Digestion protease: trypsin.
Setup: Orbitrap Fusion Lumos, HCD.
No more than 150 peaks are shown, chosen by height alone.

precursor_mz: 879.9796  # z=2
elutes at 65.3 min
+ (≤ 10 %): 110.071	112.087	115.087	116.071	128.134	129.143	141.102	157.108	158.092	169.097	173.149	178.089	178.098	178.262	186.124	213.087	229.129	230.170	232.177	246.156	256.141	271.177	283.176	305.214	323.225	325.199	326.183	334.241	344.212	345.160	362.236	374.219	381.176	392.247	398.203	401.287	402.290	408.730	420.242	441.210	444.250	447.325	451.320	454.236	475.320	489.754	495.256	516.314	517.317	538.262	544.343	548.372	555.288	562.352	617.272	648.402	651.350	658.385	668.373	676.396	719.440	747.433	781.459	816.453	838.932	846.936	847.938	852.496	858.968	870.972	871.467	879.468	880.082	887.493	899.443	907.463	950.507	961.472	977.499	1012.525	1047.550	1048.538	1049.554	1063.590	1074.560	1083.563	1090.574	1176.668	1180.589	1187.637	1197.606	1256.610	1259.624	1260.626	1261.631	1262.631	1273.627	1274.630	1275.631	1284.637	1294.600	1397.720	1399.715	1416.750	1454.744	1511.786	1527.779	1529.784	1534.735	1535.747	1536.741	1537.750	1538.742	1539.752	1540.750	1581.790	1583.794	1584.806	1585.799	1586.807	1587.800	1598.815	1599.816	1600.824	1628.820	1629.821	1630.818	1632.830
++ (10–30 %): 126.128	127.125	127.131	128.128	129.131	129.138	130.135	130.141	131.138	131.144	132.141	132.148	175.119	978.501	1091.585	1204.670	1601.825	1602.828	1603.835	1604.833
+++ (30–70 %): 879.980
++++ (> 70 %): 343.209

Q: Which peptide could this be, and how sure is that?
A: [TMTpro]-GLSNAC[Carbamidomethyl]ALLPDPAR - high, 99%

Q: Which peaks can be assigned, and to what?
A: 343.209 (y3); 879.980 (precursor(2+)); 129.138 (tag reporter); 130.135 (tag reporter); 129.131 (tag reporter); 130.141 (tag reporter); 126.128 (tag reporter); 131.138 (tag reporter); 175.119 (y1); 127.125 (tag reporter); 1091.585 (b8); 131.144 (tag reporter); 132.141 (tag reporter); 128.128 (tag reporter); 127.131 (tag reporter); 132.148 (tag reporter); 978.501 (b7); 1204.670 (b9); 326.183 (y3-NH3); 907.463 (b6); 1416.750 (b11); 362.236 (b1); 676.396 (b4); 555.288 (y5); 475.320 (b2); 747.433 (b5); 1284.637 (y12); 538.262 (y5-NH3); 325.199 (y3-H2O); 562.352 (b3); 871.467 (precursor-NH3(2+)); 305.214 (tag ion); 668.373 (y6); 447.325 (a2); 1197.606 (y11); 1012.525 (y9); 1083.563 (y10); 1063.590 (a8); 1397.720 (y13); 879.468 (a6); 169.097 (internal PA); 852.496 (y8); 441.210 (y4-NH3); 344.212 (y3 13C); 950.507 (a7); 719.440 (a5); 158.092 (y1-NH3); 229.129 (y2-NH3); 870.972 (precursor-H2O(2+)); 781.459 (y7); 128.134 (tag reporter); 961.472 (b7-NH3); 1176.668 (a9); 658.385 (b4-H2O); 112.087 (Imm-R-NH3); 648.402 (a4); 1074.560 (b8-NH3); 213.087 (internal PD); 651.350 (y6-NH3); 141.102 (internal PA-CO); 1180.589 (y11-NH3); 246.156 (y2); 157.108 (y1-H2O); 345.160 (internal C[Carbamidomethyl]AL); 381.176 (internal PDPA); 129.143 (tag reporter); 1187.637 (b9-NH3); 544.343 (b3-H2O); 1399.715 (b11-NH3); 334.241 (a1)